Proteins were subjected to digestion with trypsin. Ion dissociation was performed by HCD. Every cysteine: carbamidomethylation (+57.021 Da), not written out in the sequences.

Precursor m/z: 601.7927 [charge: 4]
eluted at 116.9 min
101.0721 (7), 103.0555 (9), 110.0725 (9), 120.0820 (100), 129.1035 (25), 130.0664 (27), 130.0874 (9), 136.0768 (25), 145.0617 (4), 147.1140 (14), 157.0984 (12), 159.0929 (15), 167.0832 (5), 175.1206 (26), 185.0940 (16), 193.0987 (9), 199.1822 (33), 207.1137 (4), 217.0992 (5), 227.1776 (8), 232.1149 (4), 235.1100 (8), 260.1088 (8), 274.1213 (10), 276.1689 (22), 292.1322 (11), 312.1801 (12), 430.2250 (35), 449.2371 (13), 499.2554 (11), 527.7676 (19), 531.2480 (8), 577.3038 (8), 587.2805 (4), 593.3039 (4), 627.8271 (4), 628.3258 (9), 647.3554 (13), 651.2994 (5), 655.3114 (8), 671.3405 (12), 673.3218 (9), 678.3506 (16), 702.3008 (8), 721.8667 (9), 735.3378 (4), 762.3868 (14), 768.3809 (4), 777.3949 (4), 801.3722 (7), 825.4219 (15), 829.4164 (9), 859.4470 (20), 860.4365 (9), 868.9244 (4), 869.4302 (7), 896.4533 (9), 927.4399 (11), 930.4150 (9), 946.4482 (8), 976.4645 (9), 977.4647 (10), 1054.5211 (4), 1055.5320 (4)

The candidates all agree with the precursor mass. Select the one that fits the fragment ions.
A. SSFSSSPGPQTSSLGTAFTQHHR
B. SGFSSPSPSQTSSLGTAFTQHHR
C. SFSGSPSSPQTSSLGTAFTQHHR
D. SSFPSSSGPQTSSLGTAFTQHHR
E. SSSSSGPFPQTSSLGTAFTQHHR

SGFSSPSPSQTSSLGTAFTQHHR, listed as B. b and y ion matches: 13 for A, 16 for B, 14 for C, 13 for D and 13 for E.

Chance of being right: 99%
Marked peaks: 101.0721 = Q immonium; 110.0725 = H immonium; 120.0820 = F immonium; 145.0617 = b2; 175.1206 = y1; 274.1213 = b3-18; 292.1322 = b3; 312.1801 = y2; 449.2371 = y3; 499.2554 = y8^2; 527.7676 = y9^2; 577.3038 = y4; 627.8271 = y11^2; 671.3405 = y12^2; 678.3506 = y5; 721.8667 = y13^2; 777.3949 = y14-17^2; 825.4219 = y6; 829.4164 = y15^2; 868.9244 = y16-18^2; 869.4302 = y16-17^2; 896.4533 = y7; 1054.5211 = y9; 1055.5320 = y9+i